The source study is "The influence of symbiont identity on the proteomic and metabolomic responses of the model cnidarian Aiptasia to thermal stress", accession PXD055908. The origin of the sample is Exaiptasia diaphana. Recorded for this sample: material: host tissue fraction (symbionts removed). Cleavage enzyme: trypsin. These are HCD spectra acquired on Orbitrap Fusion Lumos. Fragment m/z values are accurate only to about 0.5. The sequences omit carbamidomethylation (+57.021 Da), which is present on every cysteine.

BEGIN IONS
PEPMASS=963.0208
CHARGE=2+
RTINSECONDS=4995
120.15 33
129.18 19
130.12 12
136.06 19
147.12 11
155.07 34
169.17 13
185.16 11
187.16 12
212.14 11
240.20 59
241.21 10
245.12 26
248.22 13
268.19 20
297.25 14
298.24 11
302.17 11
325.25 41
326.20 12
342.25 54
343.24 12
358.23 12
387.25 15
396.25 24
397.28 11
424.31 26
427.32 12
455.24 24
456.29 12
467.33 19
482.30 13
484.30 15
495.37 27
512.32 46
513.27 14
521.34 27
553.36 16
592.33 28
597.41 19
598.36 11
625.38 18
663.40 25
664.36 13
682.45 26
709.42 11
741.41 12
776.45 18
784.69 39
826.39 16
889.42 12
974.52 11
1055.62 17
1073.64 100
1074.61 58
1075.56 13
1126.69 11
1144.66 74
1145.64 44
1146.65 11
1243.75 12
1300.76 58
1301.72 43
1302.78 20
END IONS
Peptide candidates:
1. (pyro)-QVFPGIGVAPSLLAAGTDTK, 99%
Chemical formula: C88H141N21O27 | Calculated mass: 1924.0306 Da | Matched intensity: 56% | Source protein: Peptidase M20 dimerisation domain-containing protein (A0A913XH22) | Protein positions: 420-439 | Taxon: Exaiptasia diaphana | Order not fixed by the main ion series: Q1-F3, P10-S11, G16-D18
Fragment annotation:
immonium F	120.15
y1-H2O	129.18
y1	147.12
y2	248.22
b3	358.23
a4	427.32
b4	455.24
a5	484.30
b5	512.32
b5 M+1	513.27
y5	521.34
y6	592.33
a6	597.41
b6	625.38
y7	663.40
b7	682.45
y8	776.45
y17++	784.69
y9	889.42
y11-H2O	1055.62
y11	1073.64
y11 M+1	1074.61
y12-H2O	1126.69
y12	1144.66
y12 M+1	1145.64
y13	1243.75
y14	1300.76
y14 M+1	1301.72